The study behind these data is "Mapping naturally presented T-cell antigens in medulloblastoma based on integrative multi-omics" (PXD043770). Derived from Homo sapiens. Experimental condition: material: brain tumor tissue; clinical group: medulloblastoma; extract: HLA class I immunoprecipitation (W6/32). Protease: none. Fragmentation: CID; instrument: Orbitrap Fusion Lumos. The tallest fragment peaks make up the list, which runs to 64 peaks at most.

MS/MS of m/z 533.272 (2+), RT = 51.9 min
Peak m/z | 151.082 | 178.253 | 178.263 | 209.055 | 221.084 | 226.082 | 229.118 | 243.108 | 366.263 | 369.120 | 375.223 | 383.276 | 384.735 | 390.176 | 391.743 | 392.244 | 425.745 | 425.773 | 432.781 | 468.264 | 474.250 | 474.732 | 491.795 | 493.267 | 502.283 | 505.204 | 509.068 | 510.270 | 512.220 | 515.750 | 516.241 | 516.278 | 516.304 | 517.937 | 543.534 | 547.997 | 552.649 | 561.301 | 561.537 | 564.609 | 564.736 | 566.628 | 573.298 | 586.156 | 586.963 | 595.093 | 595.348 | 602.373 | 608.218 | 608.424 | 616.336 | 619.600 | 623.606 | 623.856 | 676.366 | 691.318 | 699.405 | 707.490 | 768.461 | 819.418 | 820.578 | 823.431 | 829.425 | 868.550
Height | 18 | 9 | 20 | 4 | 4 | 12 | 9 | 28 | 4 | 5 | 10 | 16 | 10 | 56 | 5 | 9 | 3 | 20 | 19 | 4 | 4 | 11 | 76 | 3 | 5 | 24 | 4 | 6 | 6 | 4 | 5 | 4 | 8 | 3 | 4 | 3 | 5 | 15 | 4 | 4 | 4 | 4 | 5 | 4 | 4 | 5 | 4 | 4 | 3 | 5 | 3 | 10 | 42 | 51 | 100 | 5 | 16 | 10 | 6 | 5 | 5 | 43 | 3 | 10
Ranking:
1) NQFPGFKEV (firm, 99%)
Modifications: none
Matched intensity: 36%
Cleavages seen: 5 of 8
Order not shown by the fragments: N1-Q2, P4-F6
Ion assignments: 226.082: b2-NH3+, 229.118: y2-H2O+, 243.108: b2+, 375.223: y3+, 390.176: b3+, 474.732: b8++, 561.301: y5-H2O+, 676.366: y6+, 691.318: b6+, 819.418: b7+, 823.431: y7+